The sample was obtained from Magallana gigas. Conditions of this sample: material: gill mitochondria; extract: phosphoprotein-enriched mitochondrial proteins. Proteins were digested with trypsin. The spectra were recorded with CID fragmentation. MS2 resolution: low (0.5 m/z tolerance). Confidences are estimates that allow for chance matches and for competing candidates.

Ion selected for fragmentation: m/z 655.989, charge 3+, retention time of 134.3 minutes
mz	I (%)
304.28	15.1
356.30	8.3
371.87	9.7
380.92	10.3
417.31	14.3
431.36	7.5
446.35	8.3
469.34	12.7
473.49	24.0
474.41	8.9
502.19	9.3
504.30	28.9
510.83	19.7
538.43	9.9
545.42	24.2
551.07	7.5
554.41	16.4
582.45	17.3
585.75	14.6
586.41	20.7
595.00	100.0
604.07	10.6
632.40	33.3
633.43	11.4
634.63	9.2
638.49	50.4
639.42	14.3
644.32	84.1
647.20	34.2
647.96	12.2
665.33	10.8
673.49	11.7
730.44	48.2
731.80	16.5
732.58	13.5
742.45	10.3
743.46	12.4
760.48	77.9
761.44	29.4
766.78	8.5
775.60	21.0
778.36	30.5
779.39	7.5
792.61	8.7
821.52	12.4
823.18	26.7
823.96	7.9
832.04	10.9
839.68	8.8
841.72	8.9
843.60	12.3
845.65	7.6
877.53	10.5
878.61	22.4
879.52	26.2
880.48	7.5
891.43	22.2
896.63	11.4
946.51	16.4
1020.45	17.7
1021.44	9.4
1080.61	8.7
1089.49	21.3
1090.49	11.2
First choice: (+57.02)-DSNQYLLESVQQSLER
Probability: 55%
Peak assignments:
304.28: y(2)
417.31: y(3)
502.19: b(4)
504.30: y(4)
510.83: b(8)^2+
538.43: y(9)^2+
545.42: b(9)-H2O^2+
554.41: b(9)^2+
595.00: y(10)^2+
604.07: b(10)^2+
632.40: y(5)
633.43: y(5) 13C
647.20: b(5)-H2O
665.33: b(5)
731.80: b(12)^2+
742.45: y(6)-H2O
760.48: y(6)
761.44: y(6) 13C
775.60: b(13)^2+
778.36: b(6)
779.39: b(6) 13C
832.04: b(14)^2+
891.43: b(7)
896.63: b(15)^2+
946.51: y(8)
1020.45: b(8)
1021.44: b(8) 13C
1089.49: b(9)-H2O
1090.49: b(9)-H2O 13C